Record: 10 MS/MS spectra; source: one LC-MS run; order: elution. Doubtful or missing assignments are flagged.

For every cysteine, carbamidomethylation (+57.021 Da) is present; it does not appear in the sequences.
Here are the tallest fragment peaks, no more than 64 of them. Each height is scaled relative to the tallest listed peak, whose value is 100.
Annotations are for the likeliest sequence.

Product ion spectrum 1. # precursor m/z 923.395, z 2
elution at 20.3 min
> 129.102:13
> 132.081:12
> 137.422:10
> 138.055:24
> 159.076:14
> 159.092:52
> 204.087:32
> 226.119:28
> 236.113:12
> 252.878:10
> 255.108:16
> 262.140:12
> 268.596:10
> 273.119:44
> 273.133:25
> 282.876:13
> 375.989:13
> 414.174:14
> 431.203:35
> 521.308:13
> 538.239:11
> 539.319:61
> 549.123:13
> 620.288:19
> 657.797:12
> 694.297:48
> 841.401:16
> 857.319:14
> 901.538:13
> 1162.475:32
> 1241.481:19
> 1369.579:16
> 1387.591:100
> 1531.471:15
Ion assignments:
y1-H2O: 129.102
b2: 159.076
Imm-W: 159.092
int(PQ): 226.119
b3-H2O: 255.108
y2: 262.140
b3: 273.119
b5-H2O: 538.239
y5: 620.288
y12^2: 694.297
y10: 1162.475
y12-H2O: 1369.579
y12: 1387.591
Candidate peptides:
* ASNWPQGSCTHTQEDK 90%

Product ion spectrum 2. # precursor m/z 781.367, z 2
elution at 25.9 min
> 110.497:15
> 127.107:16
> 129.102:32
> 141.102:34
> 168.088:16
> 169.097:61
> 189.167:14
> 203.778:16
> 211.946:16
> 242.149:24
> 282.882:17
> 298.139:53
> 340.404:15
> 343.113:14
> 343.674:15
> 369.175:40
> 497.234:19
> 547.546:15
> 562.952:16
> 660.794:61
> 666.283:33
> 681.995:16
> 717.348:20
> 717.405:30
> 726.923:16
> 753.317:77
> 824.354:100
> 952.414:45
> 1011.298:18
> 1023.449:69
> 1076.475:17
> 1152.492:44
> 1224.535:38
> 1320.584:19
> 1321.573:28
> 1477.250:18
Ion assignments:
y1-H2O: 129.102
int(PA-CO): 141.102
int(PA): 169.097
b3: 242.149
int(PAE): 298.139
int(PAEA): 369.175
int(PAEAQ): 497.234
y14^2: 660.794
y7: 666.283
y8: 753.317
y9: 824.354
y10: 952.414
y11: 1023.449
y12: 1152.492
y14: 1320.584
Candidate peptides:
* AGLPAEAQASSGCSGAK 99%

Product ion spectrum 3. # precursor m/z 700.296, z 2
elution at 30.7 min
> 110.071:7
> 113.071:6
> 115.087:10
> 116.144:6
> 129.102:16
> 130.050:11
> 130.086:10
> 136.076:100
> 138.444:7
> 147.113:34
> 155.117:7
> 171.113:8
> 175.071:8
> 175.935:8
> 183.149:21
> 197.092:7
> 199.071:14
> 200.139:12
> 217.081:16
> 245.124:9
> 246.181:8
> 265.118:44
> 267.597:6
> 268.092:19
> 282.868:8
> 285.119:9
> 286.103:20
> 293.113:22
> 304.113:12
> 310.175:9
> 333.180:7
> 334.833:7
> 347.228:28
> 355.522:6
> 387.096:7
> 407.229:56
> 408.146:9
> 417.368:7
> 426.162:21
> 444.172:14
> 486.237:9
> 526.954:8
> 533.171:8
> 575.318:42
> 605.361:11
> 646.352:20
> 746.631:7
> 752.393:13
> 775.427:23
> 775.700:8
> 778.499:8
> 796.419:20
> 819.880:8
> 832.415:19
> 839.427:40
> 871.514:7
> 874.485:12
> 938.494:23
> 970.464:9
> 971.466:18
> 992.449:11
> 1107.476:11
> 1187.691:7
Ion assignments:
y1-H2O: 129.102
y1-NH3: 130.086
Imm-Y: 136.076
y1: 147.113
a2: 265.118
b2: 293.113
y2: 310.175
y3: 407.229
y5: 575.318
y6: 646.352
y8: 832.415
y9: 992.449
y10: 1107.476
Candidate peptides:
* YEDCGEAPAPYK 99%

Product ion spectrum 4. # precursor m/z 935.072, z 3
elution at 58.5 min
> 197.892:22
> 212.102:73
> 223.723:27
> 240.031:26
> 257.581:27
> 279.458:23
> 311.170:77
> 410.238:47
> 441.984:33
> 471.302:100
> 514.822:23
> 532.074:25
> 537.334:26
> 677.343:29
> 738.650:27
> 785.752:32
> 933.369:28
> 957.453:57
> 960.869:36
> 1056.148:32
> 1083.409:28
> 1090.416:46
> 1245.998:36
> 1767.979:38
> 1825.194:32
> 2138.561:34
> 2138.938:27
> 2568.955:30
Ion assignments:
int(PNV): 311.170
int(PNVV): 410.238
y4: 471.302
y8: 957.453
y17^2: 960.869
y19^2: 1090.416
Candidate peptides:
* VTIPNVVCGDGCEGNNCPNCDPARK 60%

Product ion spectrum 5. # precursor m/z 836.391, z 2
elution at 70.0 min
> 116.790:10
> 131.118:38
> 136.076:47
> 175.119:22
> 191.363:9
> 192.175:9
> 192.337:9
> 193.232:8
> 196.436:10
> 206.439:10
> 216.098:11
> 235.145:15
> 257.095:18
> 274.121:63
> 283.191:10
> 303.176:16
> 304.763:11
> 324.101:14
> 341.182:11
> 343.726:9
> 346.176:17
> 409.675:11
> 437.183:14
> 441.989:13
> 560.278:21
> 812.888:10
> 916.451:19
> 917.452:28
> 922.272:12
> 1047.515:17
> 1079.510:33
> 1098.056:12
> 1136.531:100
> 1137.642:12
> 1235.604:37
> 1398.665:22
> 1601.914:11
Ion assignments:
Imm-Y: 136.076
y1: 175.119
b2: 274.121
y2: 303.176
int(CY): 324.101
b3: 437.183
y4: 560.278
y7: 916.451
y8: 1079.510
y9: 1136.531
y10: 1235.604
y11: 1398.665
Candidate peptides:
* LCYVGYNIEQEQR 99%

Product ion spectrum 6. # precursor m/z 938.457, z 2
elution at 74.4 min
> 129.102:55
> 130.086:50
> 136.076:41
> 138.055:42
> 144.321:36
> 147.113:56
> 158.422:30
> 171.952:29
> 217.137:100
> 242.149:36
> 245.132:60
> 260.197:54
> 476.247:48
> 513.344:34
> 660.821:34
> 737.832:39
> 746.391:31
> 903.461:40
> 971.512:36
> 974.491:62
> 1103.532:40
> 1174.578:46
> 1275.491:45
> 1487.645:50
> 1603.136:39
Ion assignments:
y1-H2O: 129.102
y1-NH3: 130.086
y1: 147.113
a2: 217.137
int(QL): 242.149
b2: 245.132
y5: 476.247
y9: 903.461
y10: 974.491
y11: 1103.532
y12: 1174.578
Candidate peptides:
* MLIDTQAEAADQLGTNGK 90%

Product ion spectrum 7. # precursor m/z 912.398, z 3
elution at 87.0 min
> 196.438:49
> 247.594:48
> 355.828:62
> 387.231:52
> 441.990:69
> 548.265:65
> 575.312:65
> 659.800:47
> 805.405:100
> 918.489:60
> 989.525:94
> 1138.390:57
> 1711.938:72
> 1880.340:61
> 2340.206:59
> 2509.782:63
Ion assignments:
y5: 575.312
y7: 805.405
y8: 918.489
y9: 989.525
Candidate peptides:
* GGEDAEEGGQDEVEQSEAITETVAER 60%

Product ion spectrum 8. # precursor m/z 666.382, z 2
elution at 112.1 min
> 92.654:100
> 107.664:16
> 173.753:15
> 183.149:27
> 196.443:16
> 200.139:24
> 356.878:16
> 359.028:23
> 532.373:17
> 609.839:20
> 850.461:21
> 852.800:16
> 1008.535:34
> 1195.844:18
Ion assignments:
a2: 183.149
y12^2: 609.839
y8: 850.461
y10: 1008.535
Candidate peptides:
* LPLTGDVITAFGK 90%

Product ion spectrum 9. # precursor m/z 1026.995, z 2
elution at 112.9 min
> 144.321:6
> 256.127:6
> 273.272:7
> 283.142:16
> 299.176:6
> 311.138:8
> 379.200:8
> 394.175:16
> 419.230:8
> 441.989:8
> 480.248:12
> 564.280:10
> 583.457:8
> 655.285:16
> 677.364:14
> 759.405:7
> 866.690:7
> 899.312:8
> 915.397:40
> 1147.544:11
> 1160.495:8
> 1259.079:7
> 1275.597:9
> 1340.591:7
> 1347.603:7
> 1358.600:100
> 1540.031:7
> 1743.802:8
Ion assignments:
int(PTG): 256.127
a2: 283.142
b2: 311.138
b3-H2O: 394.175
int(FTLG): 419.230
b5-H2O: 564.280
y5: 655.285
b6-H2O: 677.364
y7: 915.397
y10: 1160.495
y12-H2O: 1340.591
y12: 1358.600
Candidate peptides:
* YFTLGLPTGSTPYGCYQK 90%

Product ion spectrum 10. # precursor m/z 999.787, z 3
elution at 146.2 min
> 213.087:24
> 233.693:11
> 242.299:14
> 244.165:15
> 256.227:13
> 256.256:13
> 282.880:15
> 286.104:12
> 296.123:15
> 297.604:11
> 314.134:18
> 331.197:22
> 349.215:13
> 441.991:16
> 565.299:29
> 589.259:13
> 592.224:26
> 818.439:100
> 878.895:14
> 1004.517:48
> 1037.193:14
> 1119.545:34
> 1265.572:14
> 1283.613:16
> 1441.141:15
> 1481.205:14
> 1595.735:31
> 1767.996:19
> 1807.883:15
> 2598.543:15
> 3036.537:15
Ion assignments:
int(PD): 213.087
y2: 244.165
int(PDT-H2O): 296.123
int(PDT): 314.134
y3: 331.197
y5: 565.299
b5: 589.259
int(PDTYD): 592.224
y8: 818.439
y9: 1004.517
y10: 1119.545
y11-NH3: 1265.572
y14: 1595.735
Candidate peptides:
* STVWDTSYDSFLPDTYDWPGVSFSPK 90%

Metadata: The analysed material came from Sparus aurata. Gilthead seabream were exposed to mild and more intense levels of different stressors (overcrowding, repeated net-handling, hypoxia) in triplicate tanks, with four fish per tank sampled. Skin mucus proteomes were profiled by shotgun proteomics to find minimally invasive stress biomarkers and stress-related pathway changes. Experimental condition: material: skin mucus; treatment: hypoxia. The digestion used trypsin. Instrument | Q Exactive.